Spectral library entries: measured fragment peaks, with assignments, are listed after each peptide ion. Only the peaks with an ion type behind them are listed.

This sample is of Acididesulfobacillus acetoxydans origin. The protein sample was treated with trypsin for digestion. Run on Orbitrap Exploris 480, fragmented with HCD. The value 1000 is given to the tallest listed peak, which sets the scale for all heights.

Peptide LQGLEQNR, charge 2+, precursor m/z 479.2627
[102.056, 45] "immonium E"; [158.093, 24] "y1-NH3"; [175.120, 70] "y1"; [186.089, 16] "QG internal";
[225.124, 71] "b2-NH3"; [242.151, 137] "b2"; [282.146, 24] "b3-NH3"; [289.164, 41] "y2";
[299.175, 39] "b3"; [400.198, 27] "y3-NH3"; [413.714, 149] "y7-H2O²⁺"; [417.224, 75] "y3";
[470.258, 55] "precursor-H2O²⁺"; [528.249, 24] "y4-H2O"; [546.264, 128] "y4"; [642.326, 16] "y5-NH3";
[659.348, 68] "y5"; [716.372, 1000] "y6"; [827.402, 130] "y7-NH3"; [844.426, 72] "y7"
Reliability: very strong